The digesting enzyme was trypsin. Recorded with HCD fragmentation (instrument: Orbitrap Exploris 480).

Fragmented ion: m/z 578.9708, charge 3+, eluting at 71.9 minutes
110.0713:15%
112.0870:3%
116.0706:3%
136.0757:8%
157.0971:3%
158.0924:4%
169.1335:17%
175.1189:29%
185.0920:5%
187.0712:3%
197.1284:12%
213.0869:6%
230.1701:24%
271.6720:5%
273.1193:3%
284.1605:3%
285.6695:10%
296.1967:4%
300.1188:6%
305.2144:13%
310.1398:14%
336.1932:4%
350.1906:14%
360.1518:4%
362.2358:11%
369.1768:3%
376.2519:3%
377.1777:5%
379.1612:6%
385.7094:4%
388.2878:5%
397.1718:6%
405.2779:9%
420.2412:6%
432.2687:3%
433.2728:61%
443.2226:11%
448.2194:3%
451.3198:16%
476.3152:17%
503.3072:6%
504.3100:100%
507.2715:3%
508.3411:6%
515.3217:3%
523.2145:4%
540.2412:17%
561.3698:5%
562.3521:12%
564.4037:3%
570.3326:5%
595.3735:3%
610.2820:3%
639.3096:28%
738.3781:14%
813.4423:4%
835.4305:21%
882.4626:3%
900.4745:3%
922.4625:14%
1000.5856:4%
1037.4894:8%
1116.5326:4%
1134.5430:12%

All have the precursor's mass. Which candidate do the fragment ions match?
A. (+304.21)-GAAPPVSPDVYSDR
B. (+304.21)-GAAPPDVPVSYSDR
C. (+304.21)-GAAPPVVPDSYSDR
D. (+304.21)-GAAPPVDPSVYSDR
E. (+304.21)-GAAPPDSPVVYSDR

E, i.e. (+304.21)-GAAPPDSPVVYSDR. Matches among the b and y ions: 9 for A, 10 for B, 8 for C, 9 for D and 14 for E.

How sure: very high, 99%
Annotated peaks: 112.0870 [immonium R-NH3] | 136.0757 [immonium Y] | 157.0971 [internal SP-CO] | 158.0924 [y1-NH3] | 169.1335 [internal PV-CO] | 175.1189 [y1] | 185.0920 [internal SP] | 197.1284 [internal PV] | 213.0869 [internal PD] | 273.1193 [y2-NH3] | 284.1605 [internal SPV] | 296.1967 [internal PVV] | 300.1188 [internal PDS] | 305.2144 [cleaved tag] | 310.1398 [internal PPD] | 360.1518 [y3-NH3] | 362.2358 [b1] | 377.1777 [y3] | 397.1718 [internal PPDS] | 405.2779 [a2] | 433.2728 [b2] | 476.3152 [a3] | 504.3100 [b3] | 523.2145 [y4-NH3] | 540.2412 [y4] | 639.3096 [y5] | 738.3781 [y6] | 813.4423 [b6] | 835.4305 [y7] | 882.4626 [b7-H2O] | 900.4745 [b7] | 922.4625 [y8] | 1037.4894 [y9] | 1116.5326 [y10-H2O] | 1134.5430 [y10]